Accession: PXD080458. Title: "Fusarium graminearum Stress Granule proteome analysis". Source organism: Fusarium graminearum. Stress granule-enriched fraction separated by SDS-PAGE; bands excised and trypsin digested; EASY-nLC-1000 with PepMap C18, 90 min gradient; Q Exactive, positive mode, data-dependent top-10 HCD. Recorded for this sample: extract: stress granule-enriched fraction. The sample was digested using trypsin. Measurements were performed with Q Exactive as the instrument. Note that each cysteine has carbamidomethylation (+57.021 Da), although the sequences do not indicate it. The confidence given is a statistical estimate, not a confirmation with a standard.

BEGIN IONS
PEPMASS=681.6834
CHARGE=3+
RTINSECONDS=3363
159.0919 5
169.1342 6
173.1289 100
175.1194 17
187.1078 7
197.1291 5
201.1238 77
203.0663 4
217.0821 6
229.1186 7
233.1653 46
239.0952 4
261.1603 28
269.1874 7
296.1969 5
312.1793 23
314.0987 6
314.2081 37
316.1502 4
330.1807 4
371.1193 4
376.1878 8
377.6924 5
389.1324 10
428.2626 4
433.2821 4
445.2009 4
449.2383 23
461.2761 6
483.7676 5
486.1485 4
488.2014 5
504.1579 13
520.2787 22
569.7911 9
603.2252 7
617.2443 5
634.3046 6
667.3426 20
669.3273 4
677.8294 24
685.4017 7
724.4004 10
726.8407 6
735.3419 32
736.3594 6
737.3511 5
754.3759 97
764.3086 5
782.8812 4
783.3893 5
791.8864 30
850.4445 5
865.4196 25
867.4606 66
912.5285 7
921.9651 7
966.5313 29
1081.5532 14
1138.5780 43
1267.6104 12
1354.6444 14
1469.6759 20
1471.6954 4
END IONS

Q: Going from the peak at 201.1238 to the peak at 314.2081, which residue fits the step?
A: The gap comes to 113.0843. The residue that fits is leucine or isoleucine (L/I), residue mass 113.0841.

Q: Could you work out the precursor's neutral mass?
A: 2042.028 Da, found by subtracting 1.00728 from the m/z and multiplying the difference by 3.

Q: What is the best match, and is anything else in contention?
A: SLLFLDSEGDVISFAHHR (confidence 99%)

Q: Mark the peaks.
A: 173.1289 = a2; 754.3759 = y6; 201.1238 = b2; 867.4606 = y7; 233.1653 = LF-CO internal; 1138.5780 = y10; 314.2081 = b3; 735.3419 = y13^2+; 791.8864 = y14^2+; 966.5313 = y8; 261.1603 = LF internal; 865.4196 = y15^2+; 677.8294 = y12^2+; 449.2383 = y3; 312.1793 = y2; 520.2787 = y4; 1469.6759 = y13; 667.3426 = y5; 175.1194 = y1; 1354.6444 = y12; 1081.5532 = y9; 1267.6104 = y11; 389.1324 = DSEG internal; 569.7911 = y10^2+; 376.1878 = FLD internal; 229.1186 = LD internal; 921.9651 = y16^2+; 217.0821 = SE internal; 736.3594 = y6-H2O; 461.2761 = b4; 377.6924 = y6^2+; 737.3511 = y6-NH3; 296.1969 = b3-H2O; 783.3893 = y14-H2O^2+ M+1; 483.7676 = y8^2+; 203.0663 = DS internal; 433.2821 = a4; 316.1502 = LDS internal; 782.8812 = y14-H2O^2+

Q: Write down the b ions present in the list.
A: b2, b3 and b4.

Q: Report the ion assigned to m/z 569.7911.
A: The annotation at m/z 569.7911 is y10^2+, which stands for the last 10 residues (GDVISFAHHR), charge 2+.

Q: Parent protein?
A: PCI domain-containing protein (FUG_LOCUS562620, A0A2H3GPT9, Gibberella zeae), residues 208 to 225.

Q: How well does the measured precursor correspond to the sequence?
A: The calculated value is m/z 681.6813, and the resulting error is +3.0 ppm.